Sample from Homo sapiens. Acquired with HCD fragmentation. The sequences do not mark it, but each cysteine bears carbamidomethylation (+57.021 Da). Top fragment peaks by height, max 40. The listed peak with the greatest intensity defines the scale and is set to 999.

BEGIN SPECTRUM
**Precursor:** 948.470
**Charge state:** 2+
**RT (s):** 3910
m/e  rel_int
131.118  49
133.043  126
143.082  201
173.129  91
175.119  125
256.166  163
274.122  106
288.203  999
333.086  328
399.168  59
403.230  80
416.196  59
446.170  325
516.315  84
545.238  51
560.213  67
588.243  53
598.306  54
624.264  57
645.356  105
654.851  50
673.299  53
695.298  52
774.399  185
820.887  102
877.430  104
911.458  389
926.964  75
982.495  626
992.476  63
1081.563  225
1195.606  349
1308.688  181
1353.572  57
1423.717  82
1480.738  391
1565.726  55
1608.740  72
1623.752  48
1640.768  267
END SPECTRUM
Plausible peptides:
- [Carbamyl]-VLCGDLNVAHEEIDLR	0.99
Chemical formula: C79H130N24O28S; Theoretical neutral mass: 1894.9207 Da; Bonds covered: 15 of 15; Source protein: DNA repair nuclease/redox regulator APEX1 (APEX1, P27695); Position in protein: 206-221; Species: Homo sapiens; Measured neutral mass: 1894.925 Da
Labelled peaks: 133.043 imm. C(cam); 143.082 b1; 175.119 y1; 256.166 b2; 274.122 LC internal; 288.203 y2; 333.086 CGD internal; 403.230 y3; 416.196 b3; 446.170 LCGD internal; 516.315 y4; 588.243 b5; 598.306 y10²⁺; 645.356 y5; 654.851 y11²⁺; 774.399 y6; 820.887 y14²⁺; 877.430 y15²⁺; 911.458 y7; 982.495 y8; 1081.563 y9; 1195.606 y10; 1308.688 y11; 1423.717 y12; 1480.738 y13; 1608.740 b14; 1623.752 y14-NH3; 1640.768 y14